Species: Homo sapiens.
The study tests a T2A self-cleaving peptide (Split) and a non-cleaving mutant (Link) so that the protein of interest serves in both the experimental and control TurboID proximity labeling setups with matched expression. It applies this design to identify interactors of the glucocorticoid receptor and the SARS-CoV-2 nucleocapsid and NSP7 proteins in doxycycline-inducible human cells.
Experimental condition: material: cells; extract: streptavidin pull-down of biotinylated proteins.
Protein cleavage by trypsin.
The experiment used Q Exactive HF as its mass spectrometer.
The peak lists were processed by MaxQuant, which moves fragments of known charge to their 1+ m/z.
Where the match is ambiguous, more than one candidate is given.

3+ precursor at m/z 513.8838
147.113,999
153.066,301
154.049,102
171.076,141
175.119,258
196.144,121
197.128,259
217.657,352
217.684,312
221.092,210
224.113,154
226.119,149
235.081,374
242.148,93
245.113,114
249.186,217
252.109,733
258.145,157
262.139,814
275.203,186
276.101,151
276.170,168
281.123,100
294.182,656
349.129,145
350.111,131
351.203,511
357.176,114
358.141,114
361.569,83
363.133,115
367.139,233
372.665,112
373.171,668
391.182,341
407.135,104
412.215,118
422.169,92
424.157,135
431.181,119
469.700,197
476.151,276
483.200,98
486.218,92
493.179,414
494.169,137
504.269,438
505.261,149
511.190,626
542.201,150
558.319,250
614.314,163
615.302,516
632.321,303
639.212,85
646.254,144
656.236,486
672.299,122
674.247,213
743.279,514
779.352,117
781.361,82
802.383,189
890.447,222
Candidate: NHDGSYSM(+15.99)QIEDK
Reliability: firm
Alternatives: none
Modifications: oxidation on M8; Monoisotopic mass: 1538.6307 Da; Precursor error: -0.8 ppm; Bonds covered: 11 of 12; Protein match: Methylcrotonoyl-CoA carboxylase subunit alpha, mitochondrial (MCCC1, Q96RQ3); Measured neutral mass: 1538.630 Da; Termini: one end was not made by the enzyme; Order not fixed by the main ion series: N1-H2
Annotated peaks: y1 147.113, a2 224.113, b2-NH3 235.081, internal QI 242.148, y2-NH3 245.113, b2 252.109, y2 262.139, internal M(+15.99)Q 276.101, b3-H2O 349.129, b3-NH3 350.111, internal SM(+15.99)Q 363.133, b3 367.139, y3-H2O 373.171, y3 391.182, b4-NH3 407.135, b4 424.157, internal QIED 486.218, b5-H2O 493.179, b5-NH3 494.169, y4 504.269, b5 511.190, y5-H2O 614.314, y5-NH3 615.302, y5 632.321, a6 646.254, b6-H2O 656.236, b6 674.247, b7-H2O 743.279, y6 779.352